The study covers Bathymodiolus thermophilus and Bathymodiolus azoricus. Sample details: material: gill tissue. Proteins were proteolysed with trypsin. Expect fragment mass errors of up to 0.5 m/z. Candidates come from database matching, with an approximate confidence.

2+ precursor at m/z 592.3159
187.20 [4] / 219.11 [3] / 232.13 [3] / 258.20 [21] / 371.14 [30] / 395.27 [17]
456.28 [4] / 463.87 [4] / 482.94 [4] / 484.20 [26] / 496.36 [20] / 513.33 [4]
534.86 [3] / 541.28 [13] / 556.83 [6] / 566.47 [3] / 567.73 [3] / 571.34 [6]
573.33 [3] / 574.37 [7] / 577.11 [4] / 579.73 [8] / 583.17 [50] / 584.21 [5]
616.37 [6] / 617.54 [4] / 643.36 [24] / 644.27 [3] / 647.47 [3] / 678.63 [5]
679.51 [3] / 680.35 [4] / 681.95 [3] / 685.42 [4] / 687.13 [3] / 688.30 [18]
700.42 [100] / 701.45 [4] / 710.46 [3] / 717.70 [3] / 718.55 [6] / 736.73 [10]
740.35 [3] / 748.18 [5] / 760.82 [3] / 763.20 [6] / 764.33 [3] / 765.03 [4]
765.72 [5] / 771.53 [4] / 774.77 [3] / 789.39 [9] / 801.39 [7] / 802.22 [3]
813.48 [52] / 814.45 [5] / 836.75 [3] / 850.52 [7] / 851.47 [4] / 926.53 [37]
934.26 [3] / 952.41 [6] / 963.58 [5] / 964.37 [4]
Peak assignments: y2 at 232.13, y3 at 395.27, y4 at 496.36, y5 at 643.36, y6 at 700.42, y7 at 813.48, y8 at 926.53, b2 at 258.20, b3 at 371.14, b4 at 484.20, b5 at 541.28, b6 at 688.30, b7 at 789.39, b8 at 952.41, b7-H2O at 771.53, a4 at 456.28, p-H2O²⁺ at 583.17, y5+i at 644.27, y6+i at 701.45, y7+i at 814.45
First choice: AWLLGFTYGR - 0.99
Theoretical neutral mass: 1182.6186 Da; Error: -1.1 ppm; Intensity explained: 70%; Bonds covered: 7 of 9; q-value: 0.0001; Neutral mass: 1182.617 Da